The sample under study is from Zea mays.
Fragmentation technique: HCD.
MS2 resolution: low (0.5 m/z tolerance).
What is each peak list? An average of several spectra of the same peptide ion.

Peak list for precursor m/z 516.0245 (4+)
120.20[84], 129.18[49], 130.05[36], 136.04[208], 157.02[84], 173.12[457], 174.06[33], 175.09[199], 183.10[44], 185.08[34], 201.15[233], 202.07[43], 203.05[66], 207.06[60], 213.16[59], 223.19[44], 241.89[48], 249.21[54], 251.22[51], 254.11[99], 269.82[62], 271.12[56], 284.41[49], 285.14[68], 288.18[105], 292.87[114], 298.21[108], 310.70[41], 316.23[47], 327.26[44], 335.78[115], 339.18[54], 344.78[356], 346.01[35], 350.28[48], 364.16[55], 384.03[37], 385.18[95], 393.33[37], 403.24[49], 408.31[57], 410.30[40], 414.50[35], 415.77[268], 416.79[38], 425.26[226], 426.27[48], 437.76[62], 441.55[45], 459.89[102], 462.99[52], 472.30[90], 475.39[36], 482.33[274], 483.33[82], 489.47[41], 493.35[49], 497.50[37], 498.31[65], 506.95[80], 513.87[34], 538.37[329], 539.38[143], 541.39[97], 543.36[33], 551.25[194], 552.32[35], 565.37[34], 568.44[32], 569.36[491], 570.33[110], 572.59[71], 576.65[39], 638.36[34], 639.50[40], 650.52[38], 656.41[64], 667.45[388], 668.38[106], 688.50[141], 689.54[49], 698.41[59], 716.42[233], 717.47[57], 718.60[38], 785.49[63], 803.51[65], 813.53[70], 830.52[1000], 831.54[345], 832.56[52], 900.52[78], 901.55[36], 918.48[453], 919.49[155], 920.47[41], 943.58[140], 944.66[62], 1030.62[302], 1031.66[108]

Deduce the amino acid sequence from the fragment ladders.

The precursor's neutral mass is 2060.069 Da, given m/z 516.0245 and charge 4+.

Series: y; read from: C-terminus; start: water plus a proton (19.018):
y1 175.09: +156.07 = R
y2 288.18: +113.09 = L/I
y3 425.26: +137.08 = H
y4 538.37: +113.11 = L/I
y5 667.45: +129.08 = E
y6 830.52: +163.07 = Y
y7 943.58: +113.06 = L/I
y8 1030.62: +87.04 = S
The gap from the last y ion to the whole peptide (MH+) is 1030.46, which corresponds to residues left unassigned

b series, N-terminal end first, starting from the mass of a proton (1.007):
b2 254.11: +253.10 = a gap consistent with P + R
b4 482.33: +228.22 = a gap consistent with D + L/I, or E + V, or M + P, or N + N
b5 569.36: +87.03 = S
b6 716.42: +147.06 = F
b7 803.51: +87.09 = S
b8 918.48: +114.97 = D

Across the two ladders, b 918.48 to the complement of y 1030.62: 112.98 = L/I

Reading, N- to C-terminus: (253.10 Da)(228.22 Da)SFSDLSLYELHLR (unresolved stretches are given as masses). L stands for leucine or isoleucine, which have the same mass.

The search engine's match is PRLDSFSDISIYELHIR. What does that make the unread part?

PR weighs 253.154, for the gap of 253.10.
LD weighs 228.111, for the gap of 228.22.
The peptide's calculated mass is 2060.069 Da.

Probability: 0.98
Peak labels: 120.20 imm(F), 136.04 imm(Y), 175.09 y1+, 254.11 b2+, 288.18 y2+, 350.28 b3-NH3+, 408.31 y3-NH3+, 415.77 y6++, 425.26 y3+, 426.27 y3+ isotope, 459.89 b8++, 472.30 y7++, 482.33 b4+, 483.33 b4+ isotope, 506.95 y8-H2O++, 538.37 y4+, 539.38 y4+ isotope, 541.39 a5+, 569.36 b5+, 570.33 b5+ isotope, 667.45 y5+, 668.38 y5+ isotope, 716.42 b6+, 717.47 b6+ isotope, 803.51 b7+, 830.52 y6+, 831.54 y6+ isotope, 900.52 b8-H2O+, 901.55 b8-H2O+ isotope, 918.48 b8+, 919.49 b8+ isotope, 943.58 y7+, 944.66 y7+ isotope, 1030.62 y8+, 1031.66 y8+ isotope